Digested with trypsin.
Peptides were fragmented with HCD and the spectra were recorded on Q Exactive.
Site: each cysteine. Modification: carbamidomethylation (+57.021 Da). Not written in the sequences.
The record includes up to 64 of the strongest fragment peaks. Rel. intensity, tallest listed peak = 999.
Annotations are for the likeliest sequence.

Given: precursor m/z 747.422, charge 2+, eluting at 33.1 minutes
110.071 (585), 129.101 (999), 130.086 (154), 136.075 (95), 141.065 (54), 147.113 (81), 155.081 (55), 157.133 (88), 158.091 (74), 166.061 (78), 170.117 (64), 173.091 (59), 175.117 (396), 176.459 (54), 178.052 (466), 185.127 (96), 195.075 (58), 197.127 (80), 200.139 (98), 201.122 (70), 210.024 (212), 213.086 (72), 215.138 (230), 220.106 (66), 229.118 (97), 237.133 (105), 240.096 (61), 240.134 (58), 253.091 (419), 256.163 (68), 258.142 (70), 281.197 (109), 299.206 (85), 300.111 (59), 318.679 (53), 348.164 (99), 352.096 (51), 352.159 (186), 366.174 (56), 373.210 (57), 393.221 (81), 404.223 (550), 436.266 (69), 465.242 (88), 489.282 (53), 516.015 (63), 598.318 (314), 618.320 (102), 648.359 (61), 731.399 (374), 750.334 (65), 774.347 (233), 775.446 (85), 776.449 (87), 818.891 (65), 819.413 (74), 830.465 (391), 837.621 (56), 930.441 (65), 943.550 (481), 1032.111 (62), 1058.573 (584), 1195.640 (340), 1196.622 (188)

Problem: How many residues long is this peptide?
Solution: The peptide has 14 residues.

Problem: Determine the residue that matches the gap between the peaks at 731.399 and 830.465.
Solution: Here the gap is 99.066, a match for valine (V) with its residue mass of 99.068.

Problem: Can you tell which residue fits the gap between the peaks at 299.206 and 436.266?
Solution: The separation is 137.060, consistent with histidine (H) at residue mass 137.059.

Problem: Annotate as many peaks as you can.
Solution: 175.117 = y(1); 404.223 = y(4); 618.320 = y(6); 731.399 = y(7); 830.465 = y(8); 943.550 = y(9); 1058.573 = y(10); 1195.640 = y(11); 598.318 = y(11)(2+); 200.139 = b(2); 299.206 = b(3); 436.266 = b(4); 158.091 = y(1)-NH3; 281.197 = b(3)-H2O; 155.081 = int(TA-H2O); 173.091 = int(TA); 201.122 = int(DL-CO); 229.118 = int(DL); 237.133 = int(VH); 253.091 = int(HD); 352.159 = int(VHD); 366.174 = int(HDL); 465.242 = int(VHDL); 110.071 = H immonium

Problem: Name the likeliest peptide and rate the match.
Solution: AKVHDLVIVDTAGR, 98%

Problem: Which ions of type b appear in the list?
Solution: b2, b3 and b4.

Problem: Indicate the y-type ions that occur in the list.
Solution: y1, y4, y6, y7, y8, y9, y10 and y11.

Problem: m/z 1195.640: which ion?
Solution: m/z 1195.640 is assigned as y(11), that is, the last 11 residues (HDLVIVDTAGR), charge 1+.